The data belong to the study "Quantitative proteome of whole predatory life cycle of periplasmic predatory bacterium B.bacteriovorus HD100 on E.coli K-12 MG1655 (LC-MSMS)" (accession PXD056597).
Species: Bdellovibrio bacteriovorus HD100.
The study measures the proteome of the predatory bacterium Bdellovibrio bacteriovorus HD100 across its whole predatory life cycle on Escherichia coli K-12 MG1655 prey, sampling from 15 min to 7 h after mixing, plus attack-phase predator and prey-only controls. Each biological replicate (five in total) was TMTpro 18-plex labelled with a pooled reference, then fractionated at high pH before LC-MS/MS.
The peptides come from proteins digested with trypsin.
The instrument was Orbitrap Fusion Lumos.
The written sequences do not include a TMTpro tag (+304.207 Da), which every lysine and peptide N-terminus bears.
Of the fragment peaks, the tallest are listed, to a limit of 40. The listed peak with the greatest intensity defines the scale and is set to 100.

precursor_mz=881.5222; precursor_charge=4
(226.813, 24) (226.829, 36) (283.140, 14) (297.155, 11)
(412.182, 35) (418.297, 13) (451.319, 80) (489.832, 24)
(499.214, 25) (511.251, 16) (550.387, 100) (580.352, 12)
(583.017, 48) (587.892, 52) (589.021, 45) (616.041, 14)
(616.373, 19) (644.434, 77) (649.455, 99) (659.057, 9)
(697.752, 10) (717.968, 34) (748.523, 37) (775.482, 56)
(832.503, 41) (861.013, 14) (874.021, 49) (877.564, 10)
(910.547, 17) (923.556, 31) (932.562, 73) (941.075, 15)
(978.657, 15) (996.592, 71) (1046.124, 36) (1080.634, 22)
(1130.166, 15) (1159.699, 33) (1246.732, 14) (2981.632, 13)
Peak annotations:
  283.140 internal PAN
  412.182 internal PANE
  418.297 b1
  451.319 y1
  489.832 b4²⁺
  511.251 internal PANEV
  550.387 y2
  580.352 y8²⁺
  587.892 b6²⁺
  644.434 b7²⁺
  649.455 y3
  717.968 b8²⁺
  748.523 y4
  775.482 b9²⁺
  832.503 b10²⁺
  874.021 b11-H2O²⁺
  877.564 y5
  923.556 b12-H2O²⁺
  932.562 b12²⁺
  978.657 b4
  996.592 b13²⁺
  1046.124 b14²⁺
  1080.634 b15-H2O²⁺
  1130.166 b16-H2O²⁺
  1159.699 y8
  1246.732 y9
Rank 1: IGKAPVIFDNTVQVSVSPANEVVVK
Certainty: 99%
Modified residues: only the fixed ones
Molecular formula: C142[13C]21H271N33[15N]6O45
Theoretical neutral mass: 3522.0643 Da
Precursor mass error: -1.3 ppm
Explained intensity: 78%
Bonds covered: 17 of 24
Protein: Large ribosomal subunit protein uL6 (rplF, Q6MJ27)
Precursor neutral mass: 3522.060 Da
Order not fixed by the main ion series: G2-A4, P5-V6, T11-V12, S15-V16, P18-N20